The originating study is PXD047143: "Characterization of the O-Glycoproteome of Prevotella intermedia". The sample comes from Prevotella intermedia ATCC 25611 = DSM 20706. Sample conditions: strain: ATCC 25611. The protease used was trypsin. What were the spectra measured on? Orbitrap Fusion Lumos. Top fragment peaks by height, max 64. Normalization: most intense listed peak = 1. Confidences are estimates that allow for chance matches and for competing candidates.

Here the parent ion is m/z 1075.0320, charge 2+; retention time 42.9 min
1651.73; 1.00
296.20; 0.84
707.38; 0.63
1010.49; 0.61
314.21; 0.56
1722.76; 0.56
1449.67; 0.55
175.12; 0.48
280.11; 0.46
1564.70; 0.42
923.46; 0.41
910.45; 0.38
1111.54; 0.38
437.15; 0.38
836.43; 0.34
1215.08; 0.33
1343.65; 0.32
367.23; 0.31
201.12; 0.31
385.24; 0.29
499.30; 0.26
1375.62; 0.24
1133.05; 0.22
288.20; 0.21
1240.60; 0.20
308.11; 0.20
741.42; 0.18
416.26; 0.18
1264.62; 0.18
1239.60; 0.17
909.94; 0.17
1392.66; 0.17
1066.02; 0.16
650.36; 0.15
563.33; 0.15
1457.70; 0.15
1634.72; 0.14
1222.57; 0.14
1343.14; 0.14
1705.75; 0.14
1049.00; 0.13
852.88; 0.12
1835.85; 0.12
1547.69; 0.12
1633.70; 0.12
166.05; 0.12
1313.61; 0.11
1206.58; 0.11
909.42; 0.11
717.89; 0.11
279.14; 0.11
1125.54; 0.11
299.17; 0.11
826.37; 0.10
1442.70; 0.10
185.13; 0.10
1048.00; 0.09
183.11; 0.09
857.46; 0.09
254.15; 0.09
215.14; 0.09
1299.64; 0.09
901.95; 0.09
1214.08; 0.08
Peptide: ISILASDGH(ox)QTSSEGSFQIR, probability 90%
Calculated monoisotopic mass: 2148.0447 Da
Intensity explained: 65%
Cleavages seen: 18 of 19
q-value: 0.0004
Measured neutral mass: 2148.049 Da
Order not shown by the fragments: I1-S2
Identified fragments: y1 175.12 | b2-18 183.11 | int LA 185.13 | b2 201.12 | y2 288.20 | b3-18 296.20 | b3 314.21 | int SILA 385.24 | y3 416.26 | y4 563.33 | y5 650.36 | y6 707.38 | y15(2+) 826.37 | y7 836.43 | y16-18(2+) 852.88 | y17-18(2+) 909.42 | y8 923.46 | y9 1010.49 | prec-18(2+) 1066.02 | y10 1111.54 | y11-17 1222.57 | y11 1239.60 | y11+i 1240.60 | y12-17 1375.62 | y12 1392.66 | y13 1449.67 | y14-17 1547.69 | y14 1564.70 | y15-17 1634.72 | y15 1651.73 | y16-17 1705.75 | y16 1722.76 | y17 1835.85